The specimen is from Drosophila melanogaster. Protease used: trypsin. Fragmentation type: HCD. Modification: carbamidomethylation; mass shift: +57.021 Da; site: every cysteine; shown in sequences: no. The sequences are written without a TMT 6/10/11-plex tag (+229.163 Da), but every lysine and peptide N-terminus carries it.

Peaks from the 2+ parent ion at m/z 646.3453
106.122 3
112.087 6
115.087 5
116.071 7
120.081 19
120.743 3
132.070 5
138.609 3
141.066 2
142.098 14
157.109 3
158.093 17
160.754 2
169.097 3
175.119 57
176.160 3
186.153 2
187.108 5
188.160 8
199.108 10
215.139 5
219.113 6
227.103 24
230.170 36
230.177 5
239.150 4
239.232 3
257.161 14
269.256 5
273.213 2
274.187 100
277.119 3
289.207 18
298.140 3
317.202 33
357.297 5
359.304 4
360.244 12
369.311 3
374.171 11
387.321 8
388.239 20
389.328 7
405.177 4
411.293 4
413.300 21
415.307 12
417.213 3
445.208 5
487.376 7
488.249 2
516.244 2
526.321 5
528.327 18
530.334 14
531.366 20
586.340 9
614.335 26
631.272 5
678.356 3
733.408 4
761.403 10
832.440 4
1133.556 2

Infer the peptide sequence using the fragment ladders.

Precursor m/z 646.3453, charge 2+, neutral mass 1290.676 Da.

y ladder, read from the C-terminal end, beginning with water plus a proton (19.018):
y1 175.119: +156.101 = R
y2 274.187: +99.068 = V
y 678.356: +404.169 = a stretch of undetermined residues
From the last y ion up to MH+: 613.33 = a stretch of undetermined residues

Start at 1.007 (a proton) and follow the b series from the N-terminus:
b1 317.202: +316.195 = S with the terminal +229.16
b2 388.239: +71.037 = A
b4 614.335: +226.096 = perhaps E + P (order unknown)
b5 761.403: +147.068 = F
b6 832.440: +71.037 = A

Joining the ladders at b 832.440 and y 274.187: 186.06 = perhaps W, or A + D, or E + G (order unknown)

Result: SA[gap 226.096]FA[gap 186.06]VR, incomplete where a mass is shown.

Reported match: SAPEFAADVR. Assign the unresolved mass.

The gap of 226.096 is PE, calculated 226.095.
The gap of 186.06 is AD, calculated 186.064.
Calculated mass 1290.677 Da; observed 1290.676 Da.

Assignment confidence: 99%
Ions assigned: [(175.119, "y1"), (274.187, "y2"), (678.356, "y6"), (488.249, "y9^2"), (317.202, "b1"), (388.239, "b2"), (614.335, "b4"), (761.403, "b5"), (832.440, "b6"), (157.109, "y1-H2O"), (158.093, "y1-NH3"), (257.161, "y2-NH3"), (289.207, "a1"), (360.244, "a2"), (586.340, "a4"), (733.408, "a5"), (169.097, "internal-AP"), (199.108, "internal-PE-CO"), (219.113, "internal-FA"), (227.103, "internal-PE"), (277.119, "internal-EF"), (298.140, "internal-APE"), (374.171, "internal-PEF"), (405.177, "internal-FAAD"), (445.208, "internal-APEF"), (516.244, "internal-PEFAA"), (631.272, "internal-PEFAAD"), (112.087, "imm. R-NH3"), (120.081, "imm. F"), (230.170, "intact tag")]